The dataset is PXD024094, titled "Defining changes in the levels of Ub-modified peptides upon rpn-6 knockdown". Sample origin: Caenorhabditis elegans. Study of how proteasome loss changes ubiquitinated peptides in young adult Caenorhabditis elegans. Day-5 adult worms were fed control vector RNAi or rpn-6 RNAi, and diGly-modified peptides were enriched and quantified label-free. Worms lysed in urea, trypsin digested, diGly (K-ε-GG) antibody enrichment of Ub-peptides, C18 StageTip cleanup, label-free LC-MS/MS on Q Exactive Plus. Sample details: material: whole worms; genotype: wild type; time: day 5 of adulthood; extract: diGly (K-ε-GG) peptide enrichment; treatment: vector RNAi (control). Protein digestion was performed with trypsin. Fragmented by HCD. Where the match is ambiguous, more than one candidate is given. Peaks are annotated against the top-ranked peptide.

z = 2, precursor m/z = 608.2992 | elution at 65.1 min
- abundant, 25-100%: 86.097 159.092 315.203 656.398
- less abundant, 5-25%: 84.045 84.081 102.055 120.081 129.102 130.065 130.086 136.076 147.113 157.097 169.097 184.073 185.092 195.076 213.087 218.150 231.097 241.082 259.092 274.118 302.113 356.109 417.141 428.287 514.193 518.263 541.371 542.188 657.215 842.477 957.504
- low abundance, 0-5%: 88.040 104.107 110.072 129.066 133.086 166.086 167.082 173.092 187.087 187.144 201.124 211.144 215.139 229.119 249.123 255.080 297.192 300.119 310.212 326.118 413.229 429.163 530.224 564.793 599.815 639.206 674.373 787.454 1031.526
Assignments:
- 84.045: immonium E-H2O
- 84.081: immonium K-NH3
- 86.097: immonium L/I
- 88.040: immonium D
- 102.055: a1
- 129.102: y1-H2O
- 130.086: y1-NH3
- 147.113: y1
- 159.092: immonium W
- 169.097: int(PA)
- 201.124: y2-NH3
- 211.144: int(LP)
- 218.150: y2
- 229.119: int(DL)
- 231.097: a2
- 241.082: b2-H2O
- 259.092: b2
- 274.118: int(DW-CO)
- 297.192: y3-H2O
- 302.113: int(DW)
- 315.203: y3
- 356.109: b3-H2O
- 413.229: y7-NH3²⁺
- 417.141: int(DWD)
- 428.287: y4
- 530.224: int(DWDL)
- 541.371: y5
- 542.188: b4-H2O
- 656.398: y6
- 657.215: b5-H2O
- 842.477: y7
- 957.504: y8
Match: EEDWDLLPAK (99%)
Matched intensity: 73%
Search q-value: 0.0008
Protein's organism: Caenorhabditis elegans
Neutral mass: 1214.584 Da
Specificity: one end was not made by the enzyme
Order taken from the database: none